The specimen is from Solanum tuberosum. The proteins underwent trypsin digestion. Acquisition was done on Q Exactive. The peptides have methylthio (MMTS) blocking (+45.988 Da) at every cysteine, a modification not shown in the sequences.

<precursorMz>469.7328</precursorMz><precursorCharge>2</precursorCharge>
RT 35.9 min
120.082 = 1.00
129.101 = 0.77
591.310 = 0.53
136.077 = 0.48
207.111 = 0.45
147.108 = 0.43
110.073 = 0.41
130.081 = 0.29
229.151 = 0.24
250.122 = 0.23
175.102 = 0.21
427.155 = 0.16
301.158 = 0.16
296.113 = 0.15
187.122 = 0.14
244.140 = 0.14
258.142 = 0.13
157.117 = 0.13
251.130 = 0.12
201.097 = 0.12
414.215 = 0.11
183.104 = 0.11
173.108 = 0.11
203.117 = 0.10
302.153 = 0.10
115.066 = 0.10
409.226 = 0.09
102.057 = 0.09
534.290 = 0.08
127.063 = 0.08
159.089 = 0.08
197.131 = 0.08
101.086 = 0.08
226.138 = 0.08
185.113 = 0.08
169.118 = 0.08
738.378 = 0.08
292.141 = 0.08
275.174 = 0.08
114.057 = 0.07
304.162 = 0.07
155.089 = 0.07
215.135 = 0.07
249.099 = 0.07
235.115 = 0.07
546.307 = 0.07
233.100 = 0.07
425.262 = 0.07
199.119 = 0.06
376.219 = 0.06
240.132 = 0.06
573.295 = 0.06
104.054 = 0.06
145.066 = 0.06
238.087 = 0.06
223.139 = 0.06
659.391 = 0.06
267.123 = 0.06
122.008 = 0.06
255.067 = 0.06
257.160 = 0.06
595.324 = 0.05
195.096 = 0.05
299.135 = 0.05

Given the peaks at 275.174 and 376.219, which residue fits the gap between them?
Delta = 101.045; match: threonine (T) (residue mass 101.048).

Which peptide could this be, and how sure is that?
[+42.0106]-ASFGGTTQK (99%)

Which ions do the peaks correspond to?
immonium F = 120.082, y(1)-H2O = 129.101, y(6) = 591.310, y(2)-NH3 = 258.142, y(5) = 534.290, y(7) = 738.378, y(2) = 275.174, b(1) = 114.057, y(3) = 376.219, y(6)-H2O = 573.295, y(2)-H2O = 257.160

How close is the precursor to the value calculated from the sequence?
Referenced to the computed m/z of 469.7325, the error is +0.6 ppm.